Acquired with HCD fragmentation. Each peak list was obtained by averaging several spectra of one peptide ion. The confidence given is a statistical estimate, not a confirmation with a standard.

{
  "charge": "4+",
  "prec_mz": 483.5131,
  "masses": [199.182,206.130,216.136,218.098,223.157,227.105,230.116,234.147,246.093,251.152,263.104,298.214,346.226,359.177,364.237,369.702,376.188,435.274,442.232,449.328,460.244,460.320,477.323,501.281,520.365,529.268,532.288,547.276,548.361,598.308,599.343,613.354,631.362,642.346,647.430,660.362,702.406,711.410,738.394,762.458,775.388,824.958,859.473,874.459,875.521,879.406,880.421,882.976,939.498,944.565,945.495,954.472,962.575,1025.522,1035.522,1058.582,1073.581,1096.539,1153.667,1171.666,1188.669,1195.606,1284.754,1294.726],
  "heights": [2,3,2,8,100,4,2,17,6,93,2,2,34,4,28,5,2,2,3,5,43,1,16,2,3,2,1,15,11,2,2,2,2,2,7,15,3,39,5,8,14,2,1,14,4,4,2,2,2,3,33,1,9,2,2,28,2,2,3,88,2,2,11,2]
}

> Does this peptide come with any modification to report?
Yes, as follows: oxidation on M1.

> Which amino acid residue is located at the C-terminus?
Residue: lysine (K).

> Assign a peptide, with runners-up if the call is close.
1. M[+15.9949]AYKHILIAVDLSPESK	very strong

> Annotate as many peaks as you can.
216.136 (y2-H2O); 223.157 (int HI-CO); 227.105 (int PE); 234.147 (y2); 251.152 (int HI); 298.214 (int LIA); 364.237 (int HIL); 442.232 (y4-H2O); 460.244 (y4); 477.323 (int HILI); 529.268 (y5-H2O); 547.276 (y5); 642.346 (y6-H2O); 660.362 (y6); 702.406 (y13-H2O 2+); 711.410 (y13 2+); 775.388 (y7); 874.459 (y8); 945.495 (y9); 1058.582 (y10); 1171.666 (y11); 1284.754 (y12)

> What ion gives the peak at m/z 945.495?
m/z 945.495 corresponds to y9, i.e. the last 9 residues (AVDLSPESK), charge 1+.

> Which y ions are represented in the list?
y2, y4, y5, y6, y7, y8, y9, y10, y11, y12 and y13.